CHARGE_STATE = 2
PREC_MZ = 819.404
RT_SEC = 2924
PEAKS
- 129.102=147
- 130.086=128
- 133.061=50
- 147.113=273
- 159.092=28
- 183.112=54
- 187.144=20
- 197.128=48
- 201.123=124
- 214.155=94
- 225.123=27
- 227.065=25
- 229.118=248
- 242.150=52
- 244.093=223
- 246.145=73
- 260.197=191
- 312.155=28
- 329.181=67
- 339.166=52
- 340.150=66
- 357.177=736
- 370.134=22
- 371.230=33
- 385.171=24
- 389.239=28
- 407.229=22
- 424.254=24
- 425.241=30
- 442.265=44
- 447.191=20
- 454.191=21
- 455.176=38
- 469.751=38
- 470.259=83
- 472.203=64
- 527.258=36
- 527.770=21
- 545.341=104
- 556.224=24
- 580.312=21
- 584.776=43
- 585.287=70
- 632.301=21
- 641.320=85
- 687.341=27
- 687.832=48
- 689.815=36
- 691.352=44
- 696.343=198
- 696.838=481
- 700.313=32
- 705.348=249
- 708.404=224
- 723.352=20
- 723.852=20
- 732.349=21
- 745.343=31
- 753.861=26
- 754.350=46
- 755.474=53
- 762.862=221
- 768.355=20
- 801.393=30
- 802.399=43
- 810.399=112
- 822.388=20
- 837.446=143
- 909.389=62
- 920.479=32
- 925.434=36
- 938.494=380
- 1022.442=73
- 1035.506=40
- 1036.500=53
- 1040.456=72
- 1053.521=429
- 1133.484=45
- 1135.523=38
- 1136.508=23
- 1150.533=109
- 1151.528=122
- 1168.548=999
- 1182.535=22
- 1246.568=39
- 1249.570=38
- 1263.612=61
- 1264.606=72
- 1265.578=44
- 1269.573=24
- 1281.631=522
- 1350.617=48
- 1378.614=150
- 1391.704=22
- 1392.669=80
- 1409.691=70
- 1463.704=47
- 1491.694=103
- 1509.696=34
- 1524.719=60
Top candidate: LDQLDDTEYRELK, probability 0.99
PTMs: none | Chemical formula: C70H112N18O27 | Theoretical neutral mass: 1636.7944 Da | Explained intensity: 84% | Backbone bonds with an ion: 12 of 12 | Source protein: Apolipoprotein A-I (LOC127362115, A0A8P4GDQ8) | Organism: Dicentrarchus labrax | Neutral mass: 1636.793 Da | Specificity: one end was not made by the enzyme
Fragment matches: 129.102 -> y_1-18, 130.086 -> y_1-17, 147.113 -> y_1, 201.123 -> a_2, 214.155 -> int. QL-28, 229.118 -> b_2, 242.150 -> int. QL, 244.093 -> int. DQ, 260.197 -> y_2, 329.181 -> a_3, 339.166 -> b_3-18, 340.150 -> b_3-17, 357.177 -> b_3, 371.230 -> y_3-18, 389.239 -> y_3, 442.265 -> a_4, 469.751 -> y_7(2+), 470.259 -> b_4, 472.203 -> int. DQLD, 545.341 -> y_4, 584.776 -> y_9(2+), 585.287 -> b_5, 641.320 -> y_10(2+), 689.815 -> b_11(2+), 696.343 -> y_11-18(2+), 696.838 -> y_11-17(2+), 700.313 -> b_6, 705.348 -> y_11(2+), 708.404 -> y_5, 753.861 -> y_12-18(2+), 754.350 -> y_12-17(2+), 762.862 -> y_12(2+), 810.399 -> precursor-18(2+), 837.446 -> y_6, 920.479 -> y_7-18, 938.494 -> y_7, 1035.506 -> y_8-18, 1036.500 -> y_8-17, 1053.521 -> y_8, 1150.533 -> y_9-18, 1151.528 -> y_9-17, 1168.548 -> y_9, 1249.570 -> b_10, 1263.612 -> y_10-18, 1264.606 -> y_10-17, 1281.631 -> y_10, 1350.617 -> a_11, 1378.614 -> b_11, 1392.669 -> y_11-17, 1409.691 -> y_11, 1463.704 -> a_12, 1491.694 -> b_12, 1524.719 -> y_12

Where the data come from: Source species: Dicentrarchus labrax. Sample conditions: material: blood serum. Peptides were generated by digestion with trypsin. These spectra were measured on Orbitrap Exploris 480.